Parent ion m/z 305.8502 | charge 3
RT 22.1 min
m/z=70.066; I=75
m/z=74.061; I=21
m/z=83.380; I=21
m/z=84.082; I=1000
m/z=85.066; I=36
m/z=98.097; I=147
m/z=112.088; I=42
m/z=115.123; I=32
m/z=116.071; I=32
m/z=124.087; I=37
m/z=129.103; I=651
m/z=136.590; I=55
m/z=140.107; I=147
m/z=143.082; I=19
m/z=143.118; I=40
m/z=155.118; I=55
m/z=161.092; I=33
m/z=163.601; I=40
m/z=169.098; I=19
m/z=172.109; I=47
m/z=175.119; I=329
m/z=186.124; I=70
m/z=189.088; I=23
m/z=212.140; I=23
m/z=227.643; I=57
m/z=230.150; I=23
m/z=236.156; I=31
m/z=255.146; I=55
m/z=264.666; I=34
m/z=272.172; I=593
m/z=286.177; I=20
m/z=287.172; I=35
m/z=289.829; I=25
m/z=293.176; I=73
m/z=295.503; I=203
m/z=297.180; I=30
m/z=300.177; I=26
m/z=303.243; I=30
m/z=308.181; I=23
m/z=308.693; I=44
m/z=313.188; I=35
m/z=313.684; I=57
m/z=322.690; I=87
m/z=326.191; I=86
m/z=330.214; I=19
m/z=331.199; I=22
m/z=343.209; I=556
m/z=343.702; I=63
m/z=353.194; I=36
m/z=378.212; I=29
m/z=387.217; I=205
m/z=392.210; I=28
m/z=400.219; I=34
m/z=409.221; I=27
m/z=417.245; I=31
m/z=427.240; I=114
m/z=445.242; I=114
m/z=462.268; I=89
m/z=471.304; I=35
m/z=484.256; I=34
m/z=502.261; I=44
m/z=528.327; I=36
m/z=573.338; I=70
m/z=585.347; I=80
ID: VSRGKGSPK
Estimated confidence: 0.65
Observed mass: 914.529 Da
Assigned peaks:
m/z=70.066; I=75; assignment=immonium P
m/z=74.061; I=21; assignment=y1^2+
m/z=83.380; I=21; assignment=unassigned
m/z=84.082; I=1000; assignment=immonium K-17
m/z=85.066; I=36; assignment=unassigned
m/z=98.097; I=147; assignment=unassigned
m/z=112.088; I=42; assignment=immonium R-17
m/z=115.123; I=32; assignment=unassigned
m/z=116.071; I=32; assignment=unassigned
m/z=124.087; I=37; assignment=unassigned
m/z=129.103; I=651; assignment=y1-18
m/z=136.590; I=55; assignment=unassigned
m/z=140.107; I=147; assignment=unassigned
m/z=143.082; I=19; assignment=unassigned
m/z=143.118; I=40; assignment=unassigned
m/z=155.118; I=55; assignment=unassigned
m/z=161.092; I=33; assignment=unassigned
m/z=163.601; I=40; assignment=unassigned
m/z=169.098; I=19; assignment=b2-18
m/z=172.109; I=47; assignment=b3^2+
m/z=175.119; I=329; assignment=unassigned
m/z=186.124; I=70; assignment=unassigned
m/z=189.088; I=23; assignment=unassigned
m/z=212.140; I=23; assignment=unassigned
m/z=227.643; I=57; assignment=unassigned
m/z=230.150; I=23; assignment=unassigned
m/z=236.156; I=31; assignment=unassigned
m/z=255.146; I=55; assignment=unassigned
m/z=264.666; I=34; assignment=b5^2+
m/z=272.172; I=593; assignment=unassigned
m/z=286.177; I=20; assignment=unassigned
m/z=287.172; I=35; assignment=y6^2+
m/z=289.829; I=25; assignment=unassigned
m/z=293.176; I=73; assignment=b6^2+
m/z=295.503; I=203; assignment=unassigned
m/z=297.180; I=30; assignment=unassigned
m/z=300.177; I=26; assignment=parent-17^3+
m/z=303.243; I=30; assignment=unassigned
m/z=308.181; I=23; assignment=unassigned
m/z=308.693; I=44; assignment=unassigned
m/z=313.188; I=35; assignment=y3-18
m/z=313.684; I=57; assignment=unassigned
m/z=322.690; I=87; assignment=unassigned
m/z=326.191; I=86; assignment=unassigned
m/z=330.214; I=19; assignment=unassigned
m/z=331.199; I=22; assignment=y3
m/z=343.209; I=556; assignment=b3
m/z=343.702; I=63; assignment=unassigned
m/z=353.194; I=36; assignment=unassigned
m/z=378.212; I=29; assignment=unassigned
m/z=387.217; I=205; assignment=unassigned
m/z=392.210; I=28; assignment=unassigned
m/z=400.219; I=34; assignment=unassigned
m/z=409.221; I=27; assignment=unassigned
m/z=417.245; I=31; assignment=unassigned
m/z=427.240; I=114; assignment=unassigned
m/z=445.242; I=114; assignment=unassigned
m/z=462.268; I=89; assignment=unassigned
m/z=471.304; I=35; assignment=unassigned
m/z=484.256; I=34; assignment=unassigned
m/z=502.261; I=44; assignment=unassigned
m/z=528.327; I=36; assignment=b5
m/z=573.338; I=70; assignment=y6
m/z=585.347; I=80; assignment=b6

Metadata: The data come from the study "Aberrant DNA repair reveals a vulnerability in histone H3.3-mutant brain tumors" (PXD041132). Species: Homo sapiens. Peptides were generated by digestion with trypsin. Instrument: Q Exactive HF (fragmentation by HCD).